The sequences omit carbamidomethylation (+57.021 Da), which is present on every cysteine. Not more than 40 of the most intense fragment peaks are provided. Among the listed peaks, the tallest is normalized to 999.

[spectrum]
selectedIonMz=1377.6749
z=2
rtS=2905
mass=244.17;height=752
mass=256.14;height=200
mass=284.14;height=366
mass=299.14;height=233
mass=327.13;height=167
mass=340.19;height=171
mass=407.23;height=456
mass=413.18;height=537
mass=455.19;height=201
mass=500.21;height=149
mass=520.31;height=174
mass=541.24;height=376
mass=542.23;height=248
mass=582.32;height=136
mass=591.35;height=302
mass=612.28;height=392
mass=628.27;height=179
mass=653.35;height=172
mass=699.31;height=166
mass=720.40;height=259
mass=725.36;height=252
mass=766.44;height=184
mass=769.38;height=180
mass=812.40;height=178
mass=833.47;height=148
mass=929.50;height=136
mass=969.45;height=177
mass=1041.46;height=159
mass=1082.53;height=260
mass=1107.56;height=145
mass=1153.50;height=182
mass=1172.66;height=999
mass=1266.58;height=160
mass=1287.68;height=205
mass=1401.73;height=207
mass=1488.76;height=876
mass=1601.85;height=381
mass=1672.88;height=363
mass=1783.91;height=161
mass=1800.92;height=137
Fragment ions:
- y2, 244.17
- y3, 407.23
- y4, 520.31
- y5, 591.35
- y6, 720.40
- y7, 833.47
- y10, 1172.66
- y11, 1287.68
- y12, 1401.73
- y13, 1488.76
- y14, 1601.85
- y15, 1672.88
- y16, 1800.92
- b2, 327.13
- b3, 455.19
- b9, 1153.50
- b10, 1266.58
- y16-NH3, 1783.91
- a2, 299.14
- int. PW-CO, 256.14
- int. PW, 284.14
- int. PEL, 340.19
- int. PWE, 413.18
- int. SPWE, 500.21
- int. PWEQ, 541.24
- int. PELLE, 582.32
- int. PWEQA, 612.28
- int. PELLEA, 653.35
- int. PWEQAI, 725.36
Peptide call: YYQSPWEQAISNDPELLEALYPK
Reliability: near certain, 99%
Elemental formula: C128H184N28O40; Error: +4.6 ppm; Explained intensity: 82%; Cleavages seen: 15 of 22; Precursor neutral mass: 2753.335 Da

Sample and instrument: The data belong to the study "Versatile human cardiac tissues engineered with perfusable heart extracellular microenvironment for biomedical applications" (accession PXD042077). Origin (species): Sus scrofa domesticus. Experimental condition: material: decellularized heart extracellular matrix hydrogel. Digestion was done with trypsin. Fragmentation: HCD; instrument: Q Exactive HF.